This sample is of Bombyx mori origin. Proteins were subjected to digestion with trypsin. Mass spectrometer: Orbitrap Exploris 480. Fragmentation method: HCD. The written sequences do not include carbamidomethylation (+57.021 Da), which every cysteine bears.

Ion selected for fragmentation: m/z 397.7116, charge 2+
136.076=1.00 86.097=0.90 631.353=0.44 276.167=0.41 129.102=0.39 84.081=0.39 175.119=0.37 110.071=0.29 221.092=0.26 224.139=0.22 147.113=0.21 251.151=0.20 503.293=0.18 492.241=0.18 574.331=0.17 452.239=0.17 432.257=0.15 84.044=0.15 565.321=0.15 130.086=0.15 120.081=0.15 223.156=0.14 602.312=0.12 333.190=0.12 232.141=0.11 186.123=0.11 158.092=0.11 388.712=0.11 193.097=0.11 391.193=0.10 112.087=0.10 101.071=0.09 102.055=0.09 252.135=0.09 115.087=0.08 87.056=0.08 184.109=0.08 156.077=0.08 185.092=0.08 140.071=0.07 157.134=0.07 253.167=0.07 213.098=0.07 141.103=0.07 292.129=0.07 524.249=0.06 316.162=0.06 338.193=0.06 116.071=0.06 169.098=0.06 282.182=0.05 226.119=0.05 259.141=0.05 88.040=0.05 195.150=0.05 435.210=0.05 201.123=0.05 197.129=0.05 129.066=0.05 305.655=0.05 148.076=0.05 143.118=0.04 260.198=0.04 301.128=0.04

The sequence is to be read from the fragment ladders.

The neutral mass is 793.409 Da for the 2+ precursor at m/z 397.7116.

y ions, from the C-terminus, starting at water plus a proton (19.018):
y1 175.119: +156.101 = R
y2 232.141: +57.022 = G
y3 333.190: +101.049 = T
y4 432.257: +99.067 = V
y5 503.293: +71.036 = A
y6 574.331: +71.038 = A
y7 631.353: +57.022 = G
Beyond the last y ion, up to the whole peptide (MH+): 163.06 = Y

b series | from N-terminus | start H+ (1.007):
b2 221.092: +220.085 = a gap, perhaps G + Y
b3 292.129: +71.037 = A

The matching peptide is YGAAVTGR; 793.408 Da is its calculated mass.

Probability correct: 99%
Fragment ions: imm Y (136.08) | y7 (631.35) | y1 (175.12) | b2 (221.09) | y5 (503.29) | y6 (574.33) | y4 (432.26) | y3 (333.19) | y2 (232.14) | y1-NH3 (158.09) | a2 (193.10) | imm R-NH3 (112.09) | b3 (292.13) | y3-NH3 (316.16)